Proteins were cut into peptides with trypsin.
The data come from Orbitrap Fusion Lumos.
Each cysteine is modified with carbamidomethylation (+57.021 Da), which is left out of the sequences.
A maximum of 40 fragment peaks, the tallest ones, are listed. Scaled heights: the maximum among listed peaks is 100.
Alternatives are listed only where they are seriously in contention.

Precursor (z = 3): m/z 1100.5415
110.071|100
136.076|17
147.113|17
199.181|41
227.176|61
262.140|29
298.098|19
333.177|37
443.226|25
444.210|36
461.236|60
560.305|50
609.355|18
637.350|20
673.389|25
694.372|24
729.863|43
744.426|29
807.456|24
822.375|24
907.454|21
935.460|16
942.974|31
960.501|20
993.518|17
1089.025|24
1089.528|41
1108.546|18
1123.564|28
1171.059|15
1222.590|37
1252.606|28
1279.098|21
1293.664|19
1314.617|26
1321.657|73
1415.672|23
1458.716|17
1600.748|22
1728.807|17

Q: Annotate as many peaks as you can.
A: 110.071 (Imm-H); 136.076 (Imm-Y); 147.113 (y_1); 199.181 (a_2); 227.176 (b_2); 262.140 (y_2); 298.098 (int. CH); 333.177 (y_3); 443.226 (y_4-H2O); 444.210 (y_4-NH3); 461.236 (y_4); 560.305 (y_5); 609.355 (a_5); 637.350 (b_5); 673.389 (y_6); 694.372 (b_6); 729.863 (b_13^2); 744.426 (y_7); 807.456 (b_7); 907.454 (b_16^2); 942.974 (b_17^2); 960.501 (y_9); 993.518 (b_9); 1089.025 (b_19^2); 1089.528 (b_19^2 iso1); 1108.546 (b_10); 1123.564 (y_10); 1222.590 (b_11); 1252.606 (y_11); 1293.664 (a_12); 1321.657 (b_12); 1415.672 (y_12); 1458.716 (b_13); 1600.748 (y_14); 1728.807 (y_15)

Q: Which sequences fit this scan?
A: LLICHGIADDNVHIQNAYEYSEALVQADK (99%)